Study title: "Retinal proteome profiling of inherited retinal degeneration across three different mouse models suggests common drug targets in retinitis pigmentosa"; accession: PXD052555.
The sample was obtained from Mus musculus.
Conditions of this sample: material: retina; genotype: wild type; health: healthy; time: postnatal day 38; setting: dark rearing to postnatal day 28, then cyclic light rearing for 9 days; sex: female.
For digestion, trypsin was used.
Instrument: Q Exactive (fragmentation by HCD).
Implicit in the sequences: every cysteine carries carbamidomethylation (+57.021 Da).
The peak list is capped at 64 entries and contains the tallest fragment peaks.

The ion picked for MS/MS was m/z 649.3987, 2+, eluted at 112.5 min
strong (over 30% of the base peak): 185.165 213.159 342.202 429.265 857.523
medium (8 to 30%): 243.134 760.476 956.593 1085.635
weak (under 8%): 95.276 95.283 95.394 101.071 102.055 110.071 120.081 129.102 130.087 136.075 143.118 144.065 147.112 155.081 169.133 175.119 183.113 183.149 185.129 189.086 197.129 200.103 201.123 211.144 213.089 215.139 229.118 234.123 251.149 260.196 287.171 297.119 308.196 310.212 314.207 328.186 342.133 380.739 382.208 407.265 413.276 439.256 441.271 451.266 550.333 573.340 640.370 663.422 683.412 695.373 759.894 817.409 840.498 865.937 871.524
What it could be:
1) VLEVPPIVYLR (confident, 99%)
Formula: C63H104N14O15; Theoretical neutral mass: 1296.7806 Da; Protein: Cytosolic acyl coenzyme A thioester hydrolase (Acot7, Q91V12); Position in protein: 174-184; Residues the ladder does not order: V1-L2, Y9-L10
Labelled peaks:
y7: 857.523
b2: 213.159
b3: 342.202
a2: 185.165
y7++: 429.265
y9: 1085.635
y6: 760.476
y8: 956.593
int LE: 243.134
y6++: 380.739
int EV-CO: 201.123
int EV: 229.118
y7-NH3: 840.498
y1: 175.119
a4: 413.276
b4: 441.271
y4: 550.333
a3: 314.207
int PI: 211.144
int VPPI: 407.265
int PI-CO: 183.149
int VP: 197.129
int PPI: 308.196
immonium E: 102.055
immonium Y: 136.075
y3: 451.266
int VP-CO: 169.133
int LE-CO: 215.139
y5: 663.422
int PIV: 310.212
int PPIVYL: 683.412
int LEVP: 439.256